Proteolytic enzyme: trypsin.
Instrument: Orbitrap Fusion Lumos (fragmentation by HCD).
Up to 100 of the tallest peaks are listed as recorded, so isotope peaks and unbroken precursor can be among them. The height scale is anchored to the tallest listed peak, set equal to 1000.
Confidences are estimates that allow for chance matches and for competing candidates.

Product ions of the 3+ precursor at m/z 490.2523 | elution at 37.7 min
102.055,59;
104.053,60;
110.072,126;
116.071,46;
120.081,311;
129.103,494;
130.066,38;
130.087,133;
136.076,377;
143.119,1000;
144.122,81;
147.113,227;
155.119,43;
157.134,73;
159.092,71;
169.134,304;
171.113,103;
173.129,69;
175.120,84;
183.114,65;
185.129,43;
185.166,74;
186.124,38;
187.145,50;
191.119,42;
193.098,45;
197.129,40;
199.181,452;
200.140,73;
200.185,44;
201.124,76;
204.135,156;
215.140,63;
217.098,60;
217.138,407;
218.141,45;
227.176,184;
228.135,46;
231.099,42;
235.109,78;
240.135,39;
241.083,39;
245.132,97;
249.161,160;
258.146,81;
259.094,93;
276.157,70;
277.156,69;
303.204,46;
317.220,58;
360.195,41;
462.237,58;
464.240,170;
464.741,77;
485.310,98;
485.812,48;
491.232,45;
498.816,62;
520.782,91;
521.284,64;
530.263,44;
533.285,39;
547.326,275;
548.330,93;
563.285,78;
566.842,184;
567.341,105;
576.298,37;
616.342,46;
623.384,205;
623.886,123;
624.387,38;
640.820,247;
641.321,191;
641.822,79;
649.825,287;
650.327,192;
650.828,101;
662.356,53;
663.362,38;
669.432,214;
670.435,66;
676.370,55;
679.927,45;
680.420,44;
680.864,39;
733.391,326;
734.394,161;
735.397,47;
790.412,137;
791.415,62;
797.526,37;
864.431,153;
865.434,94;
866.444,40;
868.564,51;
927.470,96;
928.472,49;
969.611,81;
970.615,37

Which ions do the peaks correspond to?
y1 (147.113) | y2 (276.157) | y3 (462.237) | y4 (563.285) | y5 (676.370) | y6 (790.412) | y7 (927.470) | y7(2+) (464.240) | y8(2+) (520.782) | y10(2+) (649.825) | b2 (171.113) | y1-18 (129.103) | y1-17 (130.087) | y2-18 (258.146) | y9-18(2+) (576.298) | y10-18(2+) (640.820) | a2 (143.119) | ITWE internal (530.263) | imm(E) (102.055) | imm(H) (110.072) | imm(W) (159.092) | a2 iso1 (144.122) | y7(2+) iso1 (464.741) | y8(2+) iso1 (521.284) | y10-18(2+) iso1 (641.321) | y10-18(2+) iso2 (641.822) | y10(2+) iso1 (650.327) | y10(2+) iso2 (650.828) | y6 iso1 (791.415) | y7 iso1 (928.472)

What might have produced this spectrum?
GIEEIHNITWEK
Confidence in the match: very strong, 99%
Probably mixed in: IMADPFVGK, 2+, precursor 489.26. Ions: y2 (204.135) | b2 (245.132) | y3 (303.204) | y5 (547.326) | y6 (662.356) | y7 (733.391) | y8 (864.431)